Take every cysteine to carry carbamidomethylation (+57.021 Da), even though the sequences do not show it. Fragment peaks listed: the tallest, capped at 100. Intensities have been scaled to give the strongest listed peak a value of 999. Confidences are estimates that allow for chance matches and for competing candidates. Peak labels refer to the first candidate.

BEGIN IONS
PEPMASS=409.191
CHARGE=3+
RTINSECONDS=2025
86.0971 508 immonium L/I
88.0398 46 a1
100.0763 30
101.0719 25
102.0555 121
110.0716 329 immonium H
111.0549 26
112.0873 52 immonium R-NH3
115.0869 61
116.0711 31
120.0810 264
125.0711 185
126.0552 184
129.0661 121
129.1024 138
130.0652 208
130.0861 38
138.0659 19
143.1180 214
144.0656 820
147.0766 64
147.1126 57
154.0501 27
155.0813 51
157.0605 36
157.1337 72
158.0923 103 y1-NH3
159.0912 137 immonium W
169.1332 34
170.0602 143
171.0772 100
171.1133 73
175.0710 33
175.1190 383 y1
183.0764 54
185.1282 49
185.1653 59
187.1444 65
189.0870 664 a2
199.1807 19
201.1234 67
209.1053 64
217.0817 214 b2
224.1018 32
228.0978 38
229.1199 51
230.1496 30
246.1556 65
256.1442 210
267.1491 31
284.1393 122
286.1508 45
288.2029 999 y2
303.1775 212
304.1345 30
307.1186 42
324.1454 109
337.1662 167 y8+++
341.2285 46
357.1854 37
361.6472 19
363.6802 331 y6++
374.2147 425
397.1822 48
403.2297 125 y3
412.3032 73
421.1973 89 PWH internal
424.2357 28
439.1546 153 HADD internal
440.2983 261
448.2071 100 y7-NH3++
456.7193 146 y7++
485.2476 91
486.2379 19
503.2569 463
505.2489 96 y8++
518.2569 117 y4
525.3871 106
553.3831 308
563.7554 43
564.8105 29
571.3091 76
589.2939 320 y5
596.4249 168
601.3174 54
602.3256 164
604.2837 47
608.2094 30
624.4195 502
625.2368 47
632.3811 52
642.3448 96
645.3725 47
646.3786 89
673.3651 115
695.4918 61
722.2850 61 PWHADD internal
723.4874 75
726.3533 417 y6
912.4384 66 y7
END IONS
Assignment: DTPWHADDLR
Estimated confidence: 99%
PTMs: none | Intensity explained: 41% | Bonds covered: 8 of 9 | Protein match: Citrate lyase beta subunit (citE, Q0REF5) | Location: 62-71 | Observed mass: 1224.551 Da | Order taken from the database: D1-T2

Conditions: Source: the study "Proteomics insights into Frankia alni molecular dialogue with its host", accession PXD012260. The material is from Frankia alni ACN14a. Recorded for this sample: strain: ACN14a. The digesting enzyme was trypsin. The data come from Q Exactive.